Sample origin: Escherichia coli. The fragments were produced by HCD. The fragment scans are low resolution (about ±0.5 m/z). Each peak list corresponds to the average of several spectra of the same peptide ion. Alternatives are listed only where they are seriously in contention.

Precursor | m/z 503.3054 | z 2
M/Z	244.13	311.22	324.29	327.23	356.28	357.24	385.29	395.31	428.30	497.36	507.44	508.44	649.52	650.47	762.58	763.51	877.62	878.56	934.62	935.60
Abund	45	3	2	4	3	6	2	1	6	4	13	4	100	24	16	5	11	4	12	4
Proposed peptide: AGDIAAAIGL(+6)K 0.99
Mods: a heavy SILAC label on L10; Calculated mass: 1004.5962 Da; Intensity explained: 93%; Backbone bonds with an ion: 6 of 10; From protein: Elongation factor G (fusA, P0A6M8); Species: Escherichia coli
Peak labels: 649.52 y7 | 244.13 b3 | 650.47 y7 iso1 | 762.58 y8 | 507.44 y5 | 934.62 y10 | 877.62 y9 | 357.24 b4 | 428.30 b5 | 763.51 y8 iso1 | 935.60 y10 iso1 | 878.56 y9 iso1 | 508.44 y5 iso1